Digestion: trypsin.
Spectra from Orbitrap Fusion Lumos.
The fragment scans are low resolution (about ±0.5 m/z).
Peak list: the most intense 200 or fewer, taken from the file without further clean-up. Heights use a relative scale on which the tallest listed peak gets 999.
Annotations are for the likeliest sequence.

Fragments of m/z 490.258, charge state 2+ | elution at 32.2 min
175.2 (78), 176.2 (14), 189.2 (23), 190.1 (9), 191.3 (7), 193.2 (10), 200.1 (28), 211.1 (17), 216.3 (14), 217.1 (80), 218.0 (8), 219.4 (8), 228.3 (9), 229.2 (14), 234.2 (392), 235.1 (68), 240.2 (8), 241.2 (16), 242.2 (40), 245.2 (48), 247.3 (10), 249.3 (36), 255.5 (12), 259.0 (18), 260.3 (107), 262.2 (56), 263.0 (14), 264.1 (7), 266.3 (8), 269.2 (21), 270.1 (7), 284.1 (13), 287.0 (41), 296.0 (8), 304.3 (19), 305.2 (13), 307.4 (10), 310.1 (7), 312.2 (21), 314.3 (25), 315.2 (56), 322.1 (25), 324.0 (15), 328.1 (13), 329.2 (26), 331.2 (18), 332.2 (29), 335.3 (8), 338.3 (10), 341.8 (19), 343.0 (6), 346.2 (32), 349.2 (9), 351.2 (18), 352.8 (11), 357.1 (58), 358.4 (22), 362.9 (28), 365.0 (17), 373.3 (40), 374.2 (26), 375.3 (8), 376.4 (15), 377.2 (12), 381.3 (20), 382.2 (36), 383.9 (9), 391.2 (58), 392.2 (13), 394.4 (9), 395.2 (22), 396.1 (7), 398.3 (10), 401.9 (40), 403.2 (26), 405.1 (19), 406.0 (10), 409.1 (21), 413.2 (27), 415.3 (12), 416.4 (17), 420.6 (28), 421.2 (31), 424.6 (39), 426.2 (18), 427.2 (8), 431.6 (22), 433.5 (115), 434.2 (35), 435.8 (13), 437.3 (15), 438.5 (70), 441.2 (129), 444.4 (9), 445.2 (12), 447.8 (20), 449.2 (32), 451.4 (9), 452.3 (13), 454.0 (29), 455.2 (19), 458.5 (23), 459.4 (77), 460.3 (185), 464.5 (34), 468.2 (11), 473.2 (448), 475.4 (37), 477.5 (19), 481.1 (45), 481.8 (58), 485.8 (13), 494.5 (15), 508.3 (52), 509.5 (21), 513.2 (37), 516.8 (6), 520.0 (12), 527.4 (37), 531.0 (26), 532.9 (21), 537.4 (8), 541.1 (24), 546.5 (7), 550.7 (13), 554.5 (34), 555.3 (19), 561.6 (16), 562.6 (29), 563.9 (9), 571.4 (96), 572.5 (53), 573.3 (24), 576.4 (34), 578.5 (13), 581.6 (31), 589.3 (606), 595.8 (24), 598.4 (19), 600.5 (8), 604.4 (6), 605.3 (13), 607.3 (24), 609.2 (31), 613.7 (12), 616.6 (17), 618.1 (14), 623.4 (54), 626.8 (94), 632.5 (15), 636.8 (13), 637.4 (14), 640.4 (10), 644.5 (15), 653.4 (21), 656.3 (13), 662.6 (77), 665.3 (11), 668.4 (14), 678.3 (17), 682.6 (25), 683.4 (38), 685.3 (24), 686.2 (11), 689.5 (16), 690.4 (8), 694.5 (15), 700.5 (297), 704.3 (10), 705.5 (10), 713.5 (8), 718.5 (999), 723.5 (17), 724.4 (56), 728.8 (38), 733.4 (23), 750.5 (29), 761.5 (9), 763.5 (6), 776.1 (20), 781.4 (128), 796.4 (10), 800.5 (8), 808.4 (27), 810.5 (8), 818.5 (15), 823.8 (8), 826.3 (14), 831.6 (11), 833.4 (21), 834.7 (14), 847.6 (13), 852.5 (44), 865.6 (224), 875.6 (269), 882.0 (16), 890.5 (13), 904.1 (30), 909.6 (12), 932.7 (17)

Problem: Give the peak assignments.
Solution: 260.3 (y2), 373.3 (y3), 460.3 (y4), 589.3 (y5), 718.5 (y6), 865.6 (y7), 433.5 (y7++), 262.2 (b2), 391.2 (b3), 607.3 (b5), 833.4 (b7), 242.2 (y2-H2O), 571.4 (y5-H2O), 700.5 (y6-H2O), 245.2 (b2-NH3), 234.2 (a2), 392.2 (b3 M+1)

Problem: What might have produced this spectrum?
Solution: NFEESLLK [near certain, 99%]

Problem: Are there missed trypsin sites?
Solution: Missed sites: 0.